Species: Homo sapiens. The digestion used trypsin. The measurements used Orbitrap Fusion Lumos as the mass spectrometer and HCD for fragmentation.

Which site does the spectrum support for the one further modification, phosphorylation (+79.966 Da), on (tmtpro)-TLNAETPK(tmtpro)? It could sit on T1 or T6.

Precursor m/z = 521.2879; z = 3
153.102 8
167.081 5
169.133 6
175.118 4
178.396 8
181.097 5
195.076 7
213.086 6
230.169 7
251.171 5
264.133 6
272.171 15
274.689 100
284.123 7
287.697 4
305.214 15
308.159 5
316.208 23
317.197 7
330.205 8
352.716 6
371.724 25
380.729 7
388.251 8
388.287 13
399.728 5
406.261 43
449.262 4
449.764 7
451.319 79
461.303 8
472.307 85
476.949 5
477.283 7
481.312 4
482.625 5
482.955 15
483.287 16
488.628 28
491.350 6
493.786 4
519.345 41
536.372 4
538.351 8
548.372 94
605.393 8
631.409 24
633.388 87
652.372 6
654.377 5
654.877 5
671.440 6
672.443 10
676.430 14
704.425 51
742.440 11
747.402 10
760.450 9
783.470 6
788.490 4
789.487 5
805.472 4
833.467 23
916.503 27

The site turns out to be T6: (tmtpro)-TLNAET(ph)PK(tmtpro). There is a fit between b1 at 406.261, b3 at 633.388 and b4 at 704.425 and T6, and none between b1 at 406.261, b3 at 633.388 and b4 at 704.425 and T1.

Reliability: confident, 99%
Assigned peaks: {"y2^2+": 274.689, "whole tag": 305.214, "y3-H3PO4^2+": 316.208, "y4-H3PO4^2+": 380.729, "b1": 406.261, "y1": 451.319, "precursor-H3PO4^3+": 488.628, "a2": 491.350, "b2": 519.345, "y2": 548.372, "a3": 605.393, "y3-H3PO4": 631.409, "b3": 633.388, "a4": 676.430, "b4": 704.425, "y4-H3PO4": 760.450, "a5": 805.472, "b5": 833.467, "b6-H3PO4": 916.503}